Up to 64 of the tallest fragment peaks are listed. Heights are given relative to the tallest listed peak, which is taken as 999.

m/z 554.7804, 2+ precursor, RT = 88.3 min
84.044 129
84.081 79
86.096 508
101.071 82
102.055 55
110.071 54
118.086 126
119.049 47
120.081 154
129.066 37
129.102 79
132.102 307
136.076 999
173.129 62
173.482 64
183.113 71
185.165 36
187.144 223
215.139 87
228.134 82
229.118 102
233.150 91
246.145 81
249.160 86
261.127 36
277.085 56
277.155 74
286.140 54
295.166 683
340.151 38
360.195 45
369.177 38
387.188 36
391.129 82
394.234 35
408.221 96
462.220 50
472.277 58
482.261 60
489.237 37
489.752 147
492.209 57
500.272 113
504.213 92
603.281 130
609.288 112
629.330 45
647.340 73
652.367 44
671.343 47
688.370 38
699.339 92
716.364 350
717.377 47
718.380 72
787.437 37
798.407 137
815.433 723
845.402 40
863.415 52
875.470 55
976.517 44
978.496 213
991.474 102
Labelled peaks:
84.044 → imm. E-H2O
86.096 → imm. L/I
101.071 → imm. Q
102.055 → imm. E
118.086 → y1
120.081 → imm. F
187.144 → a2
215.139 → b2
228.134 → y2-H2O
229.118 → y2-NH3
246.145 → y2
286.140 → internal LDG
369.177 → b4-H2O
387.188 → b4
462.220 → y4
472.277 → a5
482.261 → b5-H2O
492.209 → internal FSEQ
500.272 → b5
609.288 → y5
629.330 → b6-H2O
647.340 → b6
716.364 → b7-H2O
845.402 → b8-H2O
863.415 → b8
991.474 → b9
Peptide call: TLDGIFSEQV [confident]
Modified residues: none
Chemical formula: C49H77N11O18
Calculated mass: 1107.5448 Da
Intensity explained: 36%
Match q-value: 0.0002
Protein match: Protein RCC2 (RCC2, Q9P258)
Position in protein: 480-489
Species: Homo sapiens
Measured neutral mass: 1107.546 Da
Order taken from the database: T1-L2, D3-G4, S7-E8

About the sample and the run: Taxonomy: Homo sapiens. Experimental condition: run type: fraction series; strain: SK-N-MC expressing HLA-A*02:01; material: cells; health: Ewing sarcoma; treatment: interferon gamma; dose: 100 IU/mL; time: 24 h; extract: HLA class I peptides (bb7.2 immunoprecipitation); fraction: 5. Digestion enzyme: none used. Acquired on Orbitrap Fusion with HCD.